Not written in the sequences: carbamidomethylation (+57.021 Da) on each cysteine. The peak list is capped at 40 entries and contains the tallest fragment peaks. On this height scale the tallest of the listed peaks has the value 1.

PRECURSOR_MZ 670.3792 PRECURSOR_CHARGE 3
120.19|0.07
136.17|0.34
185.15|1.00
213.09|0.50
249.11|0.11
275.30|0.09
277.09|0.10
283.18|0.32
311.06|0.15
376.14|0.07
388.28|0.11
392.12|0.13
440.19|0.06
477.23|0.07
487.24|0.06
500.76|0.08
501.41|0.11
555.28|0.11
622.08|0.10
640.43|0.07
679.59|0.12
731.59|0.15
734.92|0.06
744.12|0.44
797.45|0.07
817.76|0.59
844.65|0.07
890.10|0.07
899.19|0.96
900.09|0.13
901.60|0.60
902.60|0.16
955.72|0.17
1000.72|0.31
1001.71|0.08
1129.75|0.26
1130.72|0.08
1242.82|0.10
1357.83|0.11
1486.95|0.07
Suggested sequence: VLYFEDLEVGLTEILKK (0.99)
Matched intensity: 85%; Bonds covered: 14 of 16; Protein: 3-hydroxybutyryl-CoA dehydratase (croR, A0A1S1NVD2); Location: 7-23; Measured neutral mass: 2008.116 Da; Residues whose order the peaks leave open: T12-E13
Ions assigned: {"120.19": "imm. F", "136.17": "imm. Y", "185.15": "a(2)", "213.09": "b(2)", "275.30": "y(2)", "376.14": "b(3)", "388.28": "y(3)", "500.76": "y(9)++", "501.41": "y(4)", "555.28": "b(9)++", "622.08": "y(11)++", "679.59": "y(12)++", "731.59": "y(6)", "734.92": "y(13)-H2O++", "744.12": "y(13)++", "817.76": "y(14)++", "844.65": "y(7)", "890.10": "y(15)-H2O++", "899.19": "y(15)++", "901.60": "y(8)", "902.60": "y(8) 13C", "955.72": "y(16)++", "1000.72": "y(9)", "1001.71": "y(9) 13C", "1129.75": "y(10)", "1130.72": "y(10) 13C", "1242.82": "y(11)", "1357.83": "y(12)", "1486.95": "y(13)"}

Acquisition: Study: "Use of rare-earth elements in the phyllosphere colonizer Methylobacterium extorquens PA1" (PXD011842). Sample species: Methylorubrum extorquens PA1. Sample conditions: strain: PA1; material: bacterial cells. Protein cleavage by trypsin. Acquisition details: instrument Orbitrap Fusion, fragmentation HCD. Low-resolution MS/MS; allow 0.5 m/z on fragment masses.